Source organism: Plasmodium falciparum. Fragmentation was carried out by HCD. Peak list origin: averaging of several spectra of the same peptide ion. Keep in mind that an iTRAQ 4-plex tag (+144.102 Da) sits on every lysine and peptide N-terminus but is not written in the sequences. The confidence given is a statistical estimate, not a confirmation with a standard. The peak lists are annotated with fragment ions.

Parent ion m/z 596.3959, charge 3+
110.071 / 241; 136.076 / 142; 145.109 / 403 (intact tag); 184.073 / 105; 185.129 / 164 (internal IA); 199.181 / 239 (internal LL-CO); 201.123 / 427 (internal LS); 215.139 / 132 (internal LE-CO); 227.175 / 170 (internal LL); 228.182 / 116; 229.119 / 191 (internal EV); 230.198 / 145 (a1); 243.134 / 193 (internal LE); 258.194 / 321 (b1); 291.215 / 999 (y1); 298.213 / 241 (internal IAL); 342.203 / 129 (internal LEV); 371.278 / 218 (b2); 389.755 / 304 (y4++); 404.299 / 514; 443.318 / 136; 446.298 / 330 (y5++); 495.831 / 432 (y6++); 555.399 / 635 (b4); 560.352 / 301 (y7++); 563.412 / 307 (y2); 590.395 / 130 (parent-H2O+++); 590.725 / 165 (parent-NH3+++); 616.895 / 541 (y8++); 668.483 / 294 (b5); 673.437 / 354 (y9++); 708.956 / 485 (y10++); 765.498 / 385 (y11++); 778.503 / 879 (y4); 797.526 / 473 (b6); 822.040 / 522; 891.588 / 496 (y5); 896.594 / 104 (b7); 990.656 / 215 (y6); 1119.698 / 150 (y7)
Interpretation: LIALLEVLSQKK
Conf.: confident
Next best: none in contention
Cleavages seen: 10 of 11; Residues the ladder does not order: S9-Q10